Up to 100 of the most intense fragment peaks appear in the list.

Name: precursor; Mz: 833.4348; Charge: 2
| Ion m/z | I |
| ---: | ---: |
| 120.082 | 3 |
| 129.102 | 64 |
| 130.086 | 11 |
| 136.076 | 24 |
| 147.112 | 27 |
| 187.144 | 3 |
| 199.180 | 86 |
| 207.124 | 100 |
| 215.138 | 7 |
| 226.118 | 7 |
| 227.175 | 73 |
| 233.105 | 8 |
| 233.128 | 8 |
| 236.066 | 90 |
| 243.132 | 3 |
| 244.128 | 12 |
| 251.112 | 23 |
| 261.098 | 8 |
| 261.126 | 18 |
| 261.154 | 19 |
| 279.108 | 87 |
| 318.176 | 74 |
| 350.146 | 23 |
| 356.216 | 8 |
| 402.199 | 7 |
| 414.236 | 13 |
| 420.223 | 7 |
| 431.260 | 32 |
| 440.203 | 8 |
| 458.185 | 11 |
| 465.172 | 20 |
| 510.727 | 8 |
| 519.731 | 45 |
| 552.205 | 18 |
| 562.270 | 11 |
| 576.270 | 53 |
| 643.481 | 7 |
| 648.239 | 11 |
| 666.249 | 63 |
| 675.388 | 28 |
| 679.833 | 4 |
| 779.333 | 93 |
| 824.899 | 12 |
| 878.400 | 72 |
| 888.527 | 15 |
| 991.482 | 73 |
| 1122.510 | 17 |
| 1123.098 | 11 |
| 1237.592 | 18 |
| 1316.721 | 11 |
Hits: {"(+26)-DHADSNIVIMLIGNK": "90%"}
Modifications: an acetaldehyde adduct on the N-terminus; Theoretical neutral mass: 1664.8556 Da; Precursor mass error: -0.3 ppm; Bond coverage: 13 of 14
Assigned peaks: 147.112 (y1), 261.154 (y2), 318.176 (y3), 431.260 (y4), 675.388 (y6), 1316.721 (y12), 279.108 (b2), 350.146 (b3), 465.172 (b4), 552.205 (b5), 666.249 (b6), 779.333 (b7), 878.400 (b8), 991.482 (b9), 1122.510 (b10), 129.102 (y1-H2O), 130.086 (y1-NH3), 244.128 (y2-NH3), 414.236 (y4-NH3), 261.098 (b2-H2O), 648.239 (b6-H2O), 251.112 (a2), 199.180 (int. LI-CO), 227.175 (int. LI)

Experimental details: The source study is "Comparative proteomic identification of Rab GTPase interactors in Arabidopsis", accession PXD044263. Taxon: Arabidopsis thaliana. Proteins were digested with trypsin. Instrument used: Q Exactive.